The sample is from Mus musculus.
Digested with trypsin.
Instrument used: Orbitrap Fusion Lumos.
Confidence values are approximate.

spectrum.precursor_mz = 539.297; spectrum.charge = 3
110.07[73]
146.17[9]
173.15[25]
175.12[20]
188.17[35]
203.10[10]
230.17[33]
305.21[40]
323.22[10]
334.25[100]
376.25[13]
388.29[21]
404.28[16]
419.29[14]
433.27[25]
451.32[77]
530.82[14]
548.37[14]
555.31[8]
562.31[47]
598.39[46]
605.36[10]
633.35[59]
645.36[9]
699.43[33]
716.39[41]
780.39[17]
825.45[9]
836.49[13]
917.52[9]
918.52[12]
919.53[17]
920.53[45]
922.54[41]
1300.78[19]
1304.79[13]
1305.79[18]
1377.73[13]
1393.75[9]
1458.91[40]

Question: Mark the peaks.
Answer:
mz,ion
451.32,y1 +K(+304.21)
598.39,y2 +F
699.43,y3 +T
836.49,y4 +H
433.27,b1 +(+304.21)-Q
562.31,b2 +E
633.35,b3 +A
780.39,b4 +M(+15.99)
919.53,y5-CH4SO
716.39,b4-CH4SO
605.36,a3
110.07,immonium H
305.21,cleaved tag

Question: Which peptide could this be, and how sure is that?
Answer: (+304.21)-QEAM(+15.99)HTFK(+304.21)
Confidence: confident

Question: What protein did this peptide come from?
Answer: Inositol 1,4,5-trisphosphate-gated calcium channel ITPR3 (Itpr3, P70227), residues 1086 to 1093.

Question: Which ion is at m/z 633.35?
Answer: The ion b3 accounts for m/z 633.35: the first 3 residues (QEA), charge 1+.